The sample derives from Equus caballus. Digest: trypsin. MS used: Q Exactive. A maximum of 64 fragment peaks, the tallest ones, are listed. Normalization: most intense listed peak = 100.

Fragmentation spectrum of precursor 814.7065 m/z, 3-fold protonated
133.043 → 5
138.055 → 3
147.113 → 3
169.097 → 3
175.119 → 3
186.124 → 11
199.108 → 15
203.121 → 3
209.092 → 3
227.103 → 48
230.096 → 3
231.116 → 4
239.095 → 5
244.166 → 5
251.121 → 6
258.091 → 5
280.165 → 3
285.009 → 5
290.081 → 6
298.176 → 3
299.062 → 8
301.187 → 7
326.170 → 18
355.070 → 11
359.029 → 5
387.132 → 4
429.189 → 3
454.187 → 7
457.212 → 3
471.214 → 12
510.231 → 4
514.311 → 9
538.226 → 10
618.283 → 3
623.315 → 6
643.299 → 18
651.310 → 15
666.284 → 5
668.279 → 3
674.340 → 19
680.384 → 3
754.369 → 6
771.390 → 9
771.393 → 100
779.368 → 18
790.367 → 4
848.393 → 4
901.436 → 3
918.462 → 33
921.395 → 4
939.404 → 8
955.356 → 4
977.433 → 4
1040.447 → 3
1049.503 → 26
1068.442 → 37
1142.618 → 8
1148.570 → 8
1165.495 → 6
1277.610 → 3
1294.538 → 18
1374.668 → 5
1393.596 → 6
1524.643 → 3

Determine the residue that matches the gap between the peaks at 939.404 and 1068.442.
The peaks are 129.038 apart, matching glutamate (E) with residue mass 129.043.

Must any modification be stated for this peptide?
Yes, record carbamidomethylation on C8 and carbamidomethylation on C16.

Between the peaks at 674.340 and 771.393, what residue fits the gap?
The gap amounts to 97.053; the matching residue is proline (P) at residue mass 97.053.

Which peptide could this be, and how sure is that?
LGDDHLQC(+57.02)EPEVMFPC(+57.02)GRPGK 99%

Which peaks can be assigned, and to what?
133.043 imm C(cam)
147.113 y1
186.124 y2-H2O
199.108 int. EP-CO
203.121 int. VM-CO
209.092 int. EP-H2O
227.103 int. EP
230.096 int. PC(+57.02)-CO
231.116 int. VM
258.091 int. PC(+57.02)
290.081 int. C(+57.02)E
301.187 y3
326.170 int. PEV
387.132 int. C(+57.02)EP
457.212 int. PEVM
471.214 int. PC(+57.02)GR
510.231 a5
514.311 y5
538.226 b5
623.315 a6
651.310 b6
674.340 y6
754.369 y7-NH3
771.393 y7
779.368 b7
901.436 y8-NH3
918.462 y8
921.395 b8-H2O
939.404 b8
1040.447 a9
1049.503 y9
1068.442 b9
1148.570 y10
1165.495 b10
1277.610 y11
1294.538 b11
1374.668 y12
1393.596 b12
1524.643 b13

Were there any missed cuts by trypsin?
No site was missed.

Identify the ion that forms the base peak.
The signal at m/z 771.393 corresponds to y7, namely the last 7 residues (PCGRPGK), charge 1+.

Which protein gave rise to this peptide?
Vitamin K-dependent protein C (PROC, A0A5F5PZL5), residues 393 to 413.